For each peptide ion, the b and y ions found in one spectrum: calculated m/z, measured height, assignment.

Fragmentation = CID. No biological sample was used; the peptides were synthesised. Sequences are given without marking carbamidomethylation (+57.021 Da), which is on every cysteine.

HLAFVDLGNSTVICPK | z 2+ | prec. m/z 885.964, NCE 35
251.150	10 [b2],
322.187	13 [b3],
404.196	34 [y3],
427.232	3 [b8++],
459.739	1 [y8++],
469.256	20 [b4],
488.250	1 [y9++],
517.280	18 [y4],
527.769	3 [b10++],
544.792	1 [y10++],
568.324	37 [b5],
578.293	3 [b11++],
602.306	4 [y11++],
616.349	15 [y5],
627.828	1 [b12++],
651.840	1 [y12++],
683.351	38 [b6],
684.370	10 [b13++],
717.396	8 [y6],
725.374	5 [y13++],
760.893	8 [y14++],
764.385	8 [b14++],
796.435	53 [b7],
804.428	24 [y7],
812.911	9 [b15++],
817.435	8 [y15++],
853.457	97 [b8],
918.471	20 [y8],
967.500	13 [b9],
975.493	61 [y9],
1054.532	6 [b10],
1088.577	54 [y10],
1155.579	11 [b11],
1203.604	95 [y11],
1254.648	22 [b12],
1302.672	52 [y12],
1367.732	54 [b13],
1449.741	51 [y13],
1520.778	100 [y14],
1527.762	38 [b14],
1633.862	3 [y15]

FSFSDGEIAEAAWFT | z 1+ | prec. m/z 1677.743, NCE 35
724.330	1 [y6],
770.299	3 [b7],
795.367	3 [y7],
883.383	6 [b8],
908.451	4 [y8],
954.420	8 [b9],
1083.463	13 [b10],
1094.515	5 [y10],
1154.500	21 [b11],
1209.542	4 [y11],
1225.537	45 [b12],
1296.574	2 [y12],
1411.616	89 [b13],
1443.643	2 [y13],
1530.675	4 [y14],
1558.685	100 [b14]

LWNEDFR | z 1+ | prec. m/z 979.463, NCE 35
300.171	2 [b2],
322.187	100 [y2],
414.214	4 [b3],
437.214	16 [y3],
543.256	4 [b4],
566.257	3 [y4],
658.283	11 [b5],
680.300	13 [y5],
805.352	9 [b6],
866.379	16 [y6]